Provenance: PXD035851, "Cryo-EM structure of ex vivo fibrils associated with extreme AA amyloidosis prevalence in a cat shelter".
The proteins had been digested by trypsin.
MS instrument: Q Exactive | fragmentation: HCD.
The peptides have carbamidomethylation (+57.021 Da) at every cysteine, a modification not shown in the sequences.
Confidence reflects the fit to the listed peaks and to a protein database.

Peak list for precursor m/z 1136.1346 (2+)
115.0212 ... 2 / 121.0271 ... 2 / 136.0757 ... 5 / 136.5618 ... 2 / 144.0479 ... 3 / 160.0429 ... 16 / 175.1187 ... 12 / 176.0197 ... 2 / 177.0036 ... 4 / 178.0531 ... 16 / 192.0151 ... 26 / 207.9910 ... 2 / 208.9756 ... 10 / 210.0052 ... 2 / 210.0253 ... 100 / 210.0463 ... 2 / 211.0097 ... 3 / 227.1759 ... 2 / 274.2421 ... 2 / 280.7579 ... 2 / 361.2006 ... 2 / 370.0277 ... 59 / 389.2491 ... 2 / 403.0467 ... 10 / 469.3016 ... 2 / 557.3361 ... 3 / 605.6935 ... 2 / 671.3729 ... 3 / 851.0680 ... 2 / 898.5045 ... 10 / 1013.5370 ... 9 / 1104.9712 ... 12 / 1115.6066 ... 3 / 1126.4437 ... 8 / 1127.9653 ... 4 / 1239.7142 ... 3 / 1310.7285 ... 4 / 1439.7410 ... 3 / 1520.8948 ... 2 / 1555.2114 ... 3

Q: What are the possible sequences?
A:
- LLLEVTYEAILDGGINPATLR (very high)

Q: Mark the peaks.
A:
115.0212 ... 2 [n/a] / 121.0271 ... 2 [n/a] / 136.0757 ... 5 [immonium Y] / 136.5618 ... 2 [n/a] / 144.0479 ... 3 [n/a] / 160.0429 ... 16 [n/a] / 175.1187 ... 12 [y1] / 176.0197 ... 2 [n/a] / 177.0036 ... 4 [n/a] / 178.0531 ... 16 [n/a] / 192.0151 ... 26 [n/a] / 207.9910 ... 2 [n/a] / 208.9756 ... 10 [n/a] / 210.0052 ... 2 [n/a] / 210.0253 ... 100 [n/a] / 210.0463 ... 2 [n/a] / 211.0097 ... 3 [n/a] / 227.1759 ... 2 [b2] / 274.2421 ... 2 [n/a] / 280.7579 ... 2 [n/a] / 361.2006 ... 2 [n/a] / 370.0277 ... 59 [n/a] / 389.2491 ... 2 [y3] / 403.0467 ... 10 [n/a] / 469.3016 ... 2 [b4] / 557.3361 ... 3 [y5] / 605.6935 ... 2 [n/a] / 671.3729 ... 3 [y6] / 851.0680 ... 2 [n/a] / 898.5045 ... 10 [y9] / 1013.5370 ... 9 [y10] / 1104.9712 ... 12 [n/a] / 1115.6066 ... 3 [n/a] / 1126.4437 ... 8 [n/a] / 1127.9653 ... 4 [n/a] / 1239.7142 ... 3 [y12] / 1310.7285 ... 4 [y13] / 1439.7410 ... 3 [n/a] / 1520.8948 ... 2 [n/a] / 1555.2114 ... 3 [n/a]

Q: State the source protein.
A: Fatty acid synthase (FASN, A0ABI7YDG3), residues 234 to 254.